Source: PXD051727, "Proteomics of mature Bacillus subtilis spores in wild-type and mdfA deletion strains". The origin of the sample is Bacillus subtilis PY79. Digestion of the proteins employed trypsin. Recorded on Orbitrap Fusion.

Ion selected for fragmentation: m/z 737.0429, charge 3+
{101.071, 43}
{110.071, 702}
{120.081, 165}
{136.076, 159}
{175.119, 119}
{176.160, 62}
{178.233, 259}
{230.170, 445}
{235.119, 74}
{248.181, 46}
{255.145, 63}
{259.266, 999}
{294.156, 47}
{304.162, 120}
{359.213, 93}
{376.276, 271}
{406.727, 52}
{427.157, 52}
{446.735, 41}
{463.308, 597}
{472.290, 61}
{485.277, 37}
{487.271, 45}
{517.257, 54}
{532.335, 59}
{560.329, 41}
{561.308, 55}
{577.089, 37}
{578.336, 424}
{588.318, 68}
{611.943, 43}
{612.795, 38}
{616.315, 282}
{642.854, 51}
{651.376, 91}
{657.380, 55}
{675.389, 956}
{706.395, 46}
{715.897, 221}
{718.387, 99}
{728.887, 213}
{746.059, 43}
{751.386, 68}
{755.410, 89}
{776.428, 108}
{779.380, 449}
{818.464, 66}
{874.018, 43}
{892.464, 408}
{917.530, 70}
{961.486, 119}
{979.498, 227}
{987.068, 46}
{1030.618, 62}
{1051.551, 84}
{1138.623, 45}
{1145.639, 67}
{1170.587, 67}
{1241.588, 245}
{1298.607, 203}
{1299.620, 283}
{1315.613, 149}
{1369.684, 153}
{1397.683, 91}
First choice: [TMT6plex]-EQEYLSFDGVHPN[Deamidated]SK[TMT6plex]
Confidence: secure, 99%
Next best: -
Modified residues: a TMT 6/10/11-plex tag on the N-terminus, deamidation on N13 and a TMT 6/10/11-plex tag on K15; Elemental formula: C93[13C]8H151N21[15N]2O32; Theoretical neutral mass: 2208.1105 Da; Precursor mass error: -1.6 ppm; Intensity explained: 65%; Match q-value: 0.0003; Observed mass: 2208.107 Da; Residues whose order the peaks leave open: F7-D8
Fragment assignments:
- imm Q, 101.071
- imm H, 110.071
- imm F, 120.081
- imm Y, 136.076
- intact tag, 230.170
- int. HP, 235.119
- int. GVH, 294.156
- b1+, 359.213
- y1+, 376.276
- y5++, 406.727
- y2+, 463.308
- b2+, 487.271
- y3-H2O+, 560.329
- y3-NH3+, 561.308
- y3+, 578.336
- a3+, 588.318
- b3+, 616.315
- y4-H2O+, 657.380
- y4+, 675.389
- a4+, 751.386
- b4+, 779.380
- b5+, 892.464
- b6-H2O+, 961.486
- b6+, 979.498
- b8+, 1241.588
- b9+, 1298.607
- b9+ 13C, 1299.620
- a10+, 1369.684
- b10+, 1397.683